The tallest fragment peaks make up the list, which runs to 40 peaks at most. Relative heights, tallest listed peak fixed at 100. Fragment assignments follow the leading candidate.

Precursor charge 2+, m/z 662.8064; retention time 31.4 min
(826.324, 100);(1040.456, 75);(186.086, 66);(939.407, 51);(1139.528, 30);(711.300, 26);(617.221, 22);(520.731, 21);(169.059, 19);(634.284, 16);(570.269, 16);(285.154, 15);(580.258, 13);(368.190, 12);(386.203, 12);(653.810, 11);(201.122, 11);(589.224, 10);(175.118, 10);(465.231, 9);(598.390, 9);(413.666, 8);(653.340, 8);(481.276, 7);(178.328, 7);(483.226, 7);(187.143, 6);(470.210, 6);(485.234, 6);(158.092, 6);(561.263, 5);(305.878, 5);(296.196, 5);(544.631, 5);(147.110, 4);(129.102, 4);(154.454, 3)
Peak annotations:
175.118: y1
711.300: y5
826.324: y6
413.666: y6 2+
939.407: y7
470.210: y7 2+
1040.456: y8
520.731: y8 2+
1139.528: y9
570.269: y9 2+
634.284: y10 2+
186.086: b2
285.154: b3
386.203: b4
561.263: y9-H2O 2+
169.059: b2-NH3
368.190: b4-H2O
481.276: b5-H2O
158.092: a2
653.810: p-H2O 2+
201.122: internal VT
Match: GQVTIDM[Oxidation]DHHR
Probability: 0.65
Also possible: GQVTIDMDH[Oxidation]HR, 0.15; GQVTIDMDHH[Oxidation]R, 0.15

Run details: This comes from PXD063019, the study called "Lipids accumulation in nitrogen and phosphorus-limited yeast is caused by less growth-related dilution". The study covers Yarrowia lipolytica and Rhodotorula toruloides. Experimental condition: strain: IFO0880; material: cells; method: label-free data-dependent acquisition, Orbitrap Fusion Lumos. The peptides result from digestion with trypsin. Tandem mass spectra were obtained by HCD.